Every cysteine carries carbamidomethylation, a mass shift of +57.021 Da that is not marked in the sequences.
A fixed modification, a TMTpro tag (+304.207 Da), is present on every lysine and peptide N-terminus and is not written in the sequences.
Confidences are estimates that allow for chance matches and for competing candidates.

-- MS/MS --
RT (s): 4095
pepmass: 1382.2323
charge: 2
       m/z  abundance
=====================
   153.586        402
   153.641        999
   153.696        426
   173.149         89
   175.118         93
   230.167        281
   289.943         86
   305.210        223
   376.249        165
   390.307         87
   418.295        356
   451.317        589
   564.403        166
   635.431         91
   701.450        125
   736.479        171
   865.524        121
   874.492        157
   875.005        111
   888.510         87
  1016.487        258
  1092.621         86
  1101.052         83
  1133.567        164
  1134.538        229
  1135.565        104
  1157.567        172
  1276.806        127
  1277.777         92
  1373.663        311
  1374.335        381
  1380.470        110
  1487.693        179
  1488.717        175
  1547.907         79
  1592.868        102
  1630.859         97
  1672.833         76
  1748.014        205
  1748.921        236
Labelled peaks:
m/z 305.21: tag ion
m/z 376.25: b_1
m/z 451.32: y_1
m/z 564.40: y_2
m/z 635.43: y_3
m/z 736.48: y_4
m/z 865.52: y_5
m/z 874.49: y_13++
m/z 1016.49: b_6
m/z 1487.69: b_10
m/z 1547.91: y_11
m/z 1748.01: y_13
Interpretation: AYTNFDAERDALNIETAIK (0.99)
Modified residues: only the fixed ones; Precursor error: -8.5 ppm; Intensity explained: 30%; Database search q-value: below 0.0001; Residues the ladder does not order: Y2-D6, A7-E8, R9-D10, A11-I14

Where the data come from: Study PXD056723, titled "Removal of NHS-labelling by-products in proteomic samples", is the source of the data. The study's record names Homo sapiens and Bos taurus. Recorded for this sample: strain: Expi293; material: cell line tryptic peptides; treatment: Tris quench. Proteins were proteolysed with trypsin. MS2 spectra: HCD, acquired on Orbitrap Ascend.